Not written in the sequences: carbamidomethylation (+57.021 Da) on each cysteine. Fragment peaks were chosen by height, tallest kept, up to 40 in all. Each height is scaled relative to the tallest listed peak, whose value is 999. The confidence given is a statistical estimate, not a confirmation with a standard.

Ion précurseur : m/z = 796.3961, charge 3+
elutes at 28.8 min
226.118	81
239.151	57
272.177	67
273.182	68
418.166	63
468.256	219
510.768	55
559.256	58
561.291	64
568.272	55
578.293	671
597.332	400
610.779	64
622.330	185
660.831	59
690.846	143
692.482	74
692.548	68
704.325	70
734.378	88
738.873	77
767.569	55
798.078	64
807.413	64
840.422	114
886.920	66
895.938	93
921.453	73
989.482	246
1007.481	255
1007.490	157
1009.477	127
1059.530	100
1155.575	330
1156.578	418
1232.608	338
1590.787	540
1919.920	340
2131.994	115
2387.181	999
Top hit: VRPDPGPSNSPQPFADQPVEPR, probability 90%
Chemical formula: C104H159N31O34 | Theoretical neutral mass: 2386.1666 Da | Explained intensity: 74% | Cleavages seen: 10 of 21 | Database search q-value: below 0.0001 | Source protein: RDD domain-containing protein (CCNA_00532, A0A0H3C5P1) | Organism: Caulobacter vibrioides | Neutral mass: 2386.166 Da
Peaks accounted for:
m/z 2387.181: p
m/z 578.293: y10 2+
m/z 1156.578: y10 M+1
m/z 597.332: y5
m/z 1919.920: y18
m/z 1232.608: b12
m/z 1155.575: y10
m/z 989.482: b10-H2O
m/z 468.256: b4
m/z 622.330: b6
m/z 1007.490: b10
m/z 690.846: y12 2+
m/z 1009.477: y19-NH3 2+
m/z 2131.994: y20
m/z 840.422: y7
m/z 895.938: b17 2+
m/z 734.378: y13 2+
m/z 226.118: b4-NH3 2+
m/z 738.873: b14 2+
m/z 272.177: y2
m/z 886.920: b17-H2O 2+
m/z 239.151: b2-NH3

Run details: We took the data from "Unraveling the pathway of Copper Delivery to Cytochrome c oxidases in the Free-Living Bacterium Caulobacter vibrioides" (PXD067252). The sample derives from Caulobacter vibrioides NA1000. Digestion of the proteins employed trypsin. Instrument used: timsTOF Pro.